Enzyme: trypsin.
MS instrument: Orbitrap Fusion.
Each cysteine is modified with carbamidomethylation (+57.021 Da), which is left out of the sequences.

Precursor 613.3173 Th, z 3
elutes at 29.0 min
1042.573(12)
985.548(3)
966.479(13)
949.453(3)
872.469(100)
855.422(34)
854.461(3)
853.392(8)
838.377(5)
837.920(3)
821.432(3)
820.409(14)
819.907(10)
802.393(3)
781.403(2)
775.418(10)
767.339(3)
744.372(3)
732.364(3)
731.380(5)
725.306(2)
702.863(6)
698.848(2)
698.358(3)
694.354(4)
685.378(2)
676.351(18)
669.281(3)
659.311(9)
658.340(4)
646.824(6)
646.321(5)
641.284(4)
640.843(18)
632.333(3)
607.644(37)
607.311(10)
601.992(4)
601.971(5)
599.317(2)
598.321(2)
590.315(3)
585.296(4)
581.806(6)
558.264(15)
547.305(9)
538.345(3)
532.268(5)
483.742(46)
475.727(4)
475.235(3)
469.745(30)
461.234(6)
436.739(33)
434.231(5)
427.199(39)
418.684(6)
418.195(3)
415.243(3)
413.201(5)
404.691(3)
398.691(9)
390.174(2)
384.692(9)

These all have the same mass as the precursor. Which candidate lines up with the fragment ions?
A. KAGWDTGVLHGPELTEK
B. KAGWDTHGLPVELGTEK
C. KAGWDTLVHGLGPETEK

Choice B, KAGWDTHGLPVELGTEK. Matched b and y ion counts: 8 for A, 24 for B and 8 for C.

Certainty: near certain
Ion assignments: 390.174 = b7-NH3++, 398.691 = b7++, 418.195 = b8-H2O++, 418.684 = b8-NH3++, 427.199 = b8++, 436.739 = y8++, 475.235 = b9-NH3++, 483.742 = b9++, 532.268 = b10++, 547.305 = y5, 558.264 = b5, 581.806 = b11++, 590.315 = y11++, 607.311 = precursor-H2O+++, 607.644 = precursor-NH3+++, 632.333 = y12-NH3++, 640.843 = y12++, 646.321 = b12++, 646.824 = b12++ isotope, 658.340 = y6-H2O, 659.311 = b6, 676.351 = y6, 694.354 = b13-NH3++, 698.358 = y13++, 702.863 = b13++, 731.380 = b14++, 775.418 = y7, 819.907 = y15++, 820.409 = y15++ isotope, 853.392 = b8, 854.461 = y8-H2O, 855.422 = y16++, 872.469 = y8, 949.453 = b9-NH3, 966.479 = b9, 985.548 = y9, 1042.573 = y10